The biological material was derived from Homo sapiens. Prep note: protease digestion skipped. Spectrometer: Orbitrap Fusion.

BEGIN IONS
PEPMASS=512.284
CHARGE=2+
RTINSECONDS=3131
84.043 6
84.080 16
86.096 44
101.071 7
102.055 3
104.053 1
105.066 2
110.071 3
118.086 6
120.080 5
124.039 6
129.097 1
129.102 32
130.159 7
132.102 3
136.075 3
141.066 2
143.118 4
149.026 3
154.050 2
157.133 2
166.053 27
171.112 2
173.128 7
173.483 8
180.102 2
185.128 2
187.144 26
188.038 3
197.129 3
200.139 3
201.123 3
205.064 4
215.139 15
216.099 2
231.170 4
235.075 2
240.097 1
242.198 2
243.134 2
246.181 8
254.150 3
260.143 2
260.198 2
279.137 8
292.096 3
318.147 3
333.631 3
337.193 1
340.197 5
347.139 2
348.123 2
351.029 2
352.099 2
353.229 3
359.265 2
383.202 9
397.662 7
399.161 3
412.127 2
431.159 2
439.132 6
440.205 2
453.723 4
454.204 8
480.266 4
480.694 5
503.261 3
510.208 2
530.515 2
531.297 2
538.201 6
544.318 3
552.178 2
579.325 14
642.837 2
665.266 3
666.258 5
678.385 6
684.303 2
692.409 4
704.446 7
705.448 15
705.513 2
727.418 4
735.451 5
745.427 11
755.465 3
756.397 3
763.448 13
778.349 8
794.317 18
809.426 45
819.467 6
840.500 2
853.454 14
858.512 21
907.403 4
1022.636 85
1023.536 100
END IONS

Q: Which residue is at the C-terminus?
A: M, methionine.

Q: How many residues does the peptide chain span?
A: Peptide length = 9 residues.

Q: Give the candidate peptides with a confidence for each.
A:
#1 TLMKATVLM(ox) (95%)

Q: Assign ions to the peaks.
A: 166.05 is y1, 279.14 is y2, 678.39 is y6, 809.43 is y7, 215.14 is b2, 745.43 is b7, 858.51 is b8, 102.06 is y1-CH4SO, 197.13 is b2-H2O, 727.42 is b7-H2O, 840.50 is b8-H2O, 187.14 is a2, 84.08 is Imm-K-NH3, 86.10 is Imm-L/I, 104.05 is Imm-M

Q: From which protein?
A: 7-methylguanosine phosphate-specific 5'-nucleotidase (NT5C3B, Q969T7), residues 7 to 15.